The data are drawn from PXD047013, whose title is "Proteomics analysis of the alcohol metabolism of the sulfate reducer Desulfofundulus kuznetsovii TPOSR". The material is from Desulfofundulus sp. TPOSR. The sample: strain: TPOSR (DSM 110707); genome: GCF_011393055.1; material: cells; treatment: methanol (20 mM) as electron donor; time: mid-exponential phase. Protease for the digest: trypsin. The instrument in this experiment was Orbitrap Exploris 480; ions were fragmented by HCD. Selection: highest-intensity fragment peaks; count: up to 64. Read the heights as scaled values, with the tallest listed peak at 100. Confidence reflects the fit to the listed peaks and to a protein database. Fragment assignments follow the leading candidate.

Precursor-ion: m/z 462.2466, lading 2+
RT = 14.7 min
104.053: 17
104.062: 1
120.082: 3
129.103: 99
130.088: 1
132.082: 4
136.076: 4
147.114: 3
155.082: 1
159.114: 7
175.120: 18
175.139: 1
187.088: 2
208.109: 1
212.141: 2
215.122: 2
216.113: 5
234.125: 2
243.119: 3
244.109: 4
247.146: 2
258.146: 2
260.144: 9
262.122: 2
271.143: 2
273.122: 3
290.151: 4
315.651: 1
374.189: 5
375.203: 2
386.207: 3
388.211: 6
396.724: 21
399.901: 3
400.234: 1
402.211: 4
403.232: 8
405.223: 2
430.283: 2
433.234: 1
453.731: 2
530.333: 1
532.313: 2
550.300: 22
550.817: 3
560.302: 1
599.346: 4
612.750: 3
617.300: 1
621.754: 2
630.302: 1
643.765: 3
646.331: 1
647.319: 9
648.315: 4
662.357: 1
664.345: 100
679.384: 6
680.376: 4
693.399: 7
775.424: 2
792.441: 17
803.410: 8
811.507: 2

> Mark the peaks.
imm(M) 104.053, imm(F) 120.082, y1 175.120, internal NF-CO 234.125, b2-NH3 243.119, b2 260.144, internal NF 262.122, y2-NH3 273.122, y2 290.151, b3 374.189, internal NFI 375.203, y3-NH3 386.207, y6-NH3 2+ 388.211, y6 2+ 396.724, y3 403.232, prec-NH3 2+ 453.731, y4 550.300, y5-H2O 646.331, y5-NH3 647.319, y5 664.345, y6 792.441

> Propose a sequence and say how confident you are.
MKNFIDR
Certainty: near certain, 99%
Other candidates: n/a

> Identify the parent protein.
Flavodoxin family protein (GFC01_00905, A0A6N7ILK0, Desulfofundulus thermobenzoicus), residues 94 to 100; number of other genes with the same peptide: 1.

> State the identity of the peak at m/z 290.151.
The peak at m/z 290.151 is y2: the last 2 residues (DR), charge 1+.

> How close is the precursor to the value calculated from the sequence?
The calculated m/z is 462.2420, so the error is +9.9 ppm.